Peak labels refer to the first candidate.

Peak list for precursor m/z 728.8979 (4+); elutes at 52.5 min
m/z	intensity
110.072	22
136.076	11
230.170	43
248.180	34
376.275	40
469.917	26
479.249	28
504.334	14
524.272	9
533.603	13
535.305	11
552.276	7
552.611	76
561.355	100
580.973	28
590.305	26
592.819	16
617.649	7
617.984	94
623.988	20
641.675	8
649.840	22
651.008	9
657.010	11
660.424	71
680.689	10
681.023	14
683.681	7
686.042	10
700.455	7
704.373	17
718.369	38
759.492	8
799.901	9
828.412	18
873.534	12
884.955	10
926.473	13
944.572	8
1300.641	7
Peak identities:
376.275 → y1 +K(+229.16)
504.334 → y2 +Q
561.355 → y3 +G
660.424 → y4 +V
759.492 → y5 +V
873.534 → y6 +N
944.572 → y7 +A
535.305 → b5^2
592.819 → b6^2 +D
649.840 → b8^2 +GG
718.369 → b9^2 +H
479.249 → b9^3
799.901 → b10^2 +Y
533.603 → b10^3
828.412 → b11^2 +G
552.611 → b11^3
884.955 → b12^2 +I
590.305 → b12^3
623.988 → b13^3 +T
657.010 → b14^3 +V
680.689 → b15^3 +A
926.473 → b13-H2O^2
110.072 → immonium H
136.076 → immonium Y
230.170 → intact tag
681.023 → b15^3 isotope
Proposed peptide: (+229.16)-ETHK(+229.16)DDGGHYGITVANVVGQK(+229.16)
Match confidence: 99%
Other contenders: n/a
Mods: a TMT 6/10/11-plex tag on the N-terminus, a TMT 6/10/11-plex tag on K4 and a TMT 6/10/11-plex tag on K21 | Precursor error: -4.7 ppm | Matched intensity: 71% | Neutral mass: 2911.562 Da | Residues whose order the peaks leave open: E1-D5

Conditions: The sample was obtained from Equus caballus. Sample conditions: strain: Warmblood; material: gluteus medius muscle; mixed groups: myofibrillar myopathy and control horses in one TMT10 set; extract: RIPA buffer protein extract, tryptic peptides. Proteins were proteolysed with trypsin. Analysis was carried out on Q Exactive HF.